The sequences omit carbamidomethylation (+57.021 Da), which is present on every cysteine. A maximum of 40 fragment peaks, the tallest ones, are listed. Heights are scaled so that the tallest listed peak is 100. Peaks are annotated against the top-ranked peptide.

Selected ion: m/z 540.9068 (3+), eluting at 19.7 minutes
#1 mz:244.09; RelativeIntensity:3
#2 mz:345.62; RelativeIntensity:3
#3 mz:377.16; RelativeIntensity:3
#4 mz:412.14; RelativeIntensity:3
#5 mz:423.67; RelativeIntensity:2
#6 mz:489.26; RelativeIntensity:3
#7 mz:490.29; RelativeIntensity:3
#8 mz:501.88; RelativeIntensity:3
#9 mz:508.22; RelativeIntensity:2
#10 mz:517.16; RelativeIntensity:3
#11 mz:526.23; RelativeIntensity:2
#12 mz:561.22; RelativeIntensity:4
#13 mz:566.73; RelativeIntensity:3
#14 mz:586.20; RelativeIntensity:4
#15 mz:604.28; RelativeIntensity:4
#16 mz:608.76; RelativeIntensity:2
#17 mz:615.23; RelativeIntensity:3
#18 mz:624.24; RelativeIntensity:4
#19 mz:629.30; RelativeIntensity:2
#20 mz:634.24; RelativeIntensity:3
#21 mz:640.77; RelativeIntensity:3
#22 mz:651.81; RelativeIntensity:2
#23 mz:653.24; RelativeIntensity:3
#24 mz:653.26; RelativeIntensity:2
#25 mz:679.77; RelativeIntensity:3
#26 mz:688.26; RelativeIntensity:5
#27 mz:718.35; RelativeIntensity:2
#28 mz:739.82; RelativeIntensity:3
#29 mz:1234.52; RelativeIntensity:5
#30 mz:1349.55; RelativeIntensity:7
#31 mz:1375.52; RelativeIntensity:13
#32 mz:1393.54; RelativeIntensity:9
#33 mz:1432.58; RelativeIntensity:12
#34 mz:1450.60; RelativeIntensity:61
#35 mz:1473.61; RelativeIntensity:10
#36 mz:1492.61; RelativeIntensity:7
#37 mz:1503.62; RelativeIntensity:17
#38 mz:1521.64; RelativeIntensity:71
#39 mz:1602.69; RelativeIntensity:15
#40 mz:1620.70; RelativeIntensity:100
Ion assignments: 1620.70 is parent, 1521.64 is y13, 1450.60 is y12, 1503.62 is y13-H2O, 1432.58 is y12-H2O, 1349.55 is y11, 1234.52 is y10, 604.28 is y5, 561.22 is y9++, 624.24 is b11++, 566.73 is b10++, 615.23 is b11-H2O++, 489.26 is y4, 608.76 is y10-H2O++
Ranking:
1. VATDINEHVDDINK and a calcium ion in place of two protons (+37.947 Da), position not fixed by the fragments [probable]
Precursor neutral mass: 1619.699 Da

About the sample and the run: Proteolysis was carried out with trypsin.